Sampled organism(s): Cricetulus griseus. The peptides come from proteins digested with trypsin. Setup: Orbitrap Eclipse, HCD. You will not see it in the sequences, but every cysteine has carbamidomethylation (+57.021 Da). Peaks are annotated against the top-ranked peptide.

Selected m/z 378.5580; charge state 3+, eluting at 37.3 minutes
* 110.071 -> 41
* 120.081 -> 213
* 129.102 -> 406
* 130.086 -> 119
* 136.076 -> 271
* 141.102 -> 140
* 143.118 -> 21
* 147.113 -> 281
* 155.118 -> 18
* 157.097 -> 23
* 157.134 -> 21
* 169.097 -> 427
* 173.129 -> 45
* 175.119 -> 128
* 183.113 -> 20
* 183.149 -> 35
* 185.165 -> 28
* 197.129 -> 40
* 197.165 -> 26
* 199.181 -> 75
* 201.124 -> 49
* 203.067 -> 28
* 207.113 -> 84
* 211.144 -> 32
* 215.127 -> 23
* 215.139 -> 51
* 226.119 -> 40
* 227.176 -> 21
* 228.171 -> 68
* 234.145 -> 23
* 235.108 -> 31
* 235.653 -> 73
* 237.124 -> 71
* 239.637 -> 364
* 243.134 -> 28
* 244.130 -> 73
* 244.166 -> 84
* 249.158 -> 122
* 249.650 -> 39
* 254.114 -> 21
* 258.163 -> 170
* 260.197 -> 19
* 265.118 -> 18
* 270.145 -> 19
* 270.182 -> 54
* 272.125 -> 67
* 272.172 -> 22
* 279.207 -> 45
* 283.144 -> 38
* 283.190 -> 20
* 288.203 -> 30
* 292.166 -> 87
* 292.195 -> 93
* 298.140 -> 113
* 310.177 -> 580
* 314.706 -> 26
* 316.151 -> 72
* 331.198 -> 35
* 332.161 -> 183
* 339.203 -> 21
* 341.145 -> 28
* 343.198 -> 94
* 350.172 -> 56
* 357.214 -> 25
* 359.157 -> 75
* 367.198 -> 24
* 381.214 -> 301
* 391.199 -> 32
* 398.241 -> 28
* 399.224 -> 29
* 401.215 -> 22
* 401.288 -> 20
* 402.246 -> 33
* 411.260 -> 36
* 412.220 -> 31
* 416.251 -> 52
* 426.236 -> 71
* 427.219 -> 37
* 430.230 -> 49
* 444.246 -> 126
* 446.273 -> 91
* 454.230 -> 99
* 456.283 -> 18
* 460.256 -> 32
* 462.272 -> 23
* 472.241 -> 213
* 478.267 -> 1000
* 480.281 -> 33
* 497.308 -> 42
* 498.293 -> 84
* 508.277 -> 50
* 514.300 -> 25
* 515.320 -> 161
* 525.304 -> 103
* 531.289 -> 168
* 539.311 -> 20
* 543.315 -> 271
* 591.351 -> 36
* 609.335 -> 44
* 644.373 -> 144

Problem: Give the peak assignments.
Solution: 478.267 [y4]; 310.177 [y2]; 129.102 [y1-H2O]; 239.637 [y4^2+]; 381.214 [y3]; 147.113 [y1]; 136.076 [imm. Y]; 543.315 [b5]; 332.161 [int(PAY)]; 515.320 [a5]; 444.246 [int(KDSI)]; 130.086 [y1-NH3]; 298.140 [int(DSI-H2O)]; 525.304 [b5-H2O]; 343.198 [b3]; 292.166 [y2-H2O]; 316.151 [int(DSI)]; 228.171 [b2]; 430.230 [b4]; 591.351 [y5]; 411.260 [int(SILP)]; 211.144 [b2-NH3]; 460.256 [y4-H2O]; 412.220 [b4-H2O]

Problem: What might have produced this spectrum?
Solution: VKDSILPAYK
ID confidence: secure
Next best: nothing close

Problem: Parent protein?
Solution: Copine-4 (I79_003239, G3GZH8), residues 534 to 543 (other genes whose proteins hold it: 1).